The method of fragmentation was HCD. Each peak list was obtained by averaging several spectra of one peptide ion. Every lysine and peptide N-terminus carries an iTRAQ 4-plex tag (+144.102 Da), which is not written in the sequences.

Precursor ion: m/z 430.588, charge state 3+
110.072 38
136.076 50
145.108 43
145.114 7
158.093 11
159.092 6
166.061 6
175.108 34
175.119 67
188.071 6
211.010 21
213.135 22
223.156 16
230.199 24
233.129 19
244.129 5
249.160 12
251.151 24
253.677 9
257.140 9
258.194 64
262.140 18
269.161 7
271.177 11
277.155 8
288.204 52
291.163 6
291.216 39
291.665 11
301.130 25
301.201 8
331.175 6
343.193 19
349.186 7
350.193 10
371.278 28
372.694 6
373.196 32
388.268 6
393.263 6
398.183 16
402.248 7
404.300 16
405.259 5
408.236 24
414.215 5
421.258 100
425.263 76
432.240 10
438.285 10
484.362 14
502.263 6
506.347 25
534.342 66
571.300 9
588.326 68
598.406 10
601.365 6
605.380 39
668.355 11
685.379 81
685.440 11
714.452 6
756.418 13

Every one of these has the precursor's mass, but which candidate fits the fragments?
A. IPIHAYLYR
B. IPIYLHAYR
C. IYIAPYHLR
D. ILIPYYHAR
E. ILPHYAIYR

C
The b and y ions that match come to 5 for A, 2 for B, 12 for C, 4 for D and 6 for E.

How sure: very high, 99%
Fragment annotation: 110.072 H immonium, 136.076 Y immonium, 145.108 cleaved tag, 158.093 y1-NH3, 175.119 y1, 213.135 y3²⁺, 223.156 internal HL-CO, 230.199 a1, 249.160 internal YI-CO, 251.151 internal HL, 258.194 b1, 271.177 y2-NH3, 277.155 internal YI, 288.204 y2, 301.130 internal YH, 343.193 y5²⁺, 393.263 a2, 398.183 internal PYH, 408.236 y3-NH3, 414.215 internal YHL, 421.258 b2, 425.263 y3, 506.347 a3, 534.342 b3, 571.300 y4-NH3, 588.326 y4, 605.380 b4, 668.355 y5-NH3, 685.379 y5, 756.418 y6